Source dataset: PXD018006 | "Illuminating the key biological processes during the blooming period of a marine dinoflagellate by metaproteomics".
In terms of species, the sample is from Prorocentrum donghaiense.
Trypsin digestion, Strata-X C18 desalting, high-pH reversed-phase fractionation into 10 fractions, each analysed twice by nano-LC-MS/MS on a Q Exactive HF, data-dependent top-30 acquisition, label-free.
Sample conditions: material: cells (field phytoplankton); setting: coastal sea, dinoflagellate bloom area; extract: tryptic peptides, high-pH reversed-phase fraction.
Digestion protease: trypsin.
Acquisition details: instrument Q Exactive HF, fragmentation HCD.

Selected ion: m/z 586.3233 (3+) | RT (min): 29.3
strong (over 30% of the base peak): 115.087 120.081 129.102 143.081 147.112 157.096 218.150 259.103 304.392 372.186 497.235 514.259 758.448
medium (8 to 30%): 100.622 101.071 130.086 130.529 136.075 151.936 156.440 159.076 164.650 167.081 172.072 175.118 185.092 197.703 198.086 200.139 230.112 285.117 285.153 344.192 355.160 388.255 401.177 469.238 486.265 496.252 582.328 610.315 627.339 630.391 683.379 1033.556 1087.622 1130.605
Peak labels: y1+ +K at 147.112 | y2+ +A at 218.150 | y4+ +AV at 388.255 | y6+ +AK[Carbamyl] at 630.391 | y8+ +GA at 758.448 | y11+ +SST at 1033.556 | y12+ +P at 1130.605 | b2+ +AA at 143.081 | b3+ +S at 230.112 | b5+ +GN at 401.177 | b6+ +I at 514.259 | b7+ +I at 627.339 | y1-H2O+ at 129.102 | y1-NH3+ at 130.086 | y2-H2O+ at 200.139 | b6-H2O+ at 496.252 | b6-NH3+ at 497.235 | b7-NH3+ at 610.315 | a2+ at 115.087 | a6+ at 486.265 | internal PS-CO at 157.096 | internal AS at 159.076 | internal PS-H2O at 167.081 | internal GN at 172.072 | internal PS at 185.092 | internal SGN at 259.103 | internal GNI at 285.153 | internal SGNI at 372.186
Peptide: AASGNIIPSSTGAAK[Carbamyl]AVAK [90%]
PTMs: carbamylation on K15
Molecular formula: C74H129N23O26
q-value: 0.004
Neutral mass: 1755.948 Da